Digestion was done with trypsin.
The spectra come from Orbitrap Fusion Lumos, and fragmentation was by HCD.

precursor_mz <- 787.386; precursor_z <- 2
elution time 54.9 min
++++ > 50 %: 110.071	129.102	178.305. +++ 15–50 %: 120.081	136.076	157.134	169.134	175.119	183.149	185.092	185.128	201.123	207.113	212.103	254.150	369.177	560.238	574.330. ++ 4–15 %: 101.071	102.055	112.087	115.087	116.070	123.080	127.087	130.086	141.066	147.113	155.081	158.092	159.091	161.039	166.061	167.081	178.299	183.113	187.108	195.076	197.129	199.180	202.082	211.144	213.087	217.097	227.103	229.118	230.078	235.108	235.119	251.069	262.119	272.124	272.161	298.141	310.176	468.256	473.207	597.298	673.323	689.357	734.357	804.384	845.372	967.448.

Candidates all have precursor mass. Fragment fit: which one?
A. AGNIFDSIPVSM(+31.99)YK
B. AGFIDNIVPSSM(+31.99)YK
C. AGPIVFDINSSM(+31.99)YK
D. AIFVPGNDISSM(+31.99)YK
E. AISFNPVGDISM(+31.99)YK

Option E: AISFNPVGDISM(+31.99)YK. The counts of b and y ions that match are 4 for A, 4 for B, 4 for C, 5 for D and 8 for E.

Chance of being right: 90%
Peak labels: {"120.08": "immonium F", "129.10": "y1-H2O", "130.09": "y1-NH3", "136.08": "immonium Y", "147.11": "y1", "157.13": "a2", "185.13": "b2", "254.15": "b3-H2O", "272.12": "VGD internal", "272.16": "b3", "310.18": "y2", "369.18": "PVGD internal", "473.21": "y3", "560.24": "y4", "673.32": "y5", "845.37": "y7"}